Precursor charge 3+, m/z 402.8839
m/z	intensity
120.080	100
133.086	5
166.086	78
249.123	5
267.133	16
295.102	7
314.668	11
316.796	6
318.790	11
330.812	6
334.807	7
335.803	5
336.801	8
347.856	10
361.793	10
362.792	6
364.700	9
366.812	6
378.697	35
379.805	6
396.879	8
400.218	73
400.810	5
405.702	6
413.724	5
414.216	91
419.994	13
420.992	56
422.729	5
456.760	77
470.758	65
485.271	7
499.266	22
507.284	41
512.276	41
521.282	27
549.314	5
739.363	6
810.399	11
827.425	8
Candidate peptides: {"RRWEQALTF": 0.99}
PTMs: none
Chemical formula: C55H83N17O14
Theoretical neutral mass: 1205.6305 Da
Mass error: -0.6 ppm
Bond coverage: 5 of 8
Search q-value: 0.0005
Protein: Mitoguardin 1 (MIGA1, Q8NAN2)
Residues: 222-230
Order not fixed by the main ion series: R1-E4
Fragment annotation: immonium F 120.080 | y1 166.086 | y2-H2O 249.123 | y2 267.133 | b4++ 314.668 | b5++ 378.697 | p-H2O+++ 396.879 | b6-NH3++ 405.702 | b6++ 414.216 | b7++ 470.758 | b8-H2O++ 512.276 | b8++ 521.282 | b5-NH3 739.363 | b6-NH3 810.399 | b6 827.425

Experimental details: Sample source (organism): Homo sapiens. Experimental condition: material: tumor tissue; clinical group: clear cell renal cell carcinoma; extract: HLA class I peptides (W6/32 immunoprecipitation). No protease was added before measurement. Data were collected with HCD fragmentation on LTQ Orbitrap.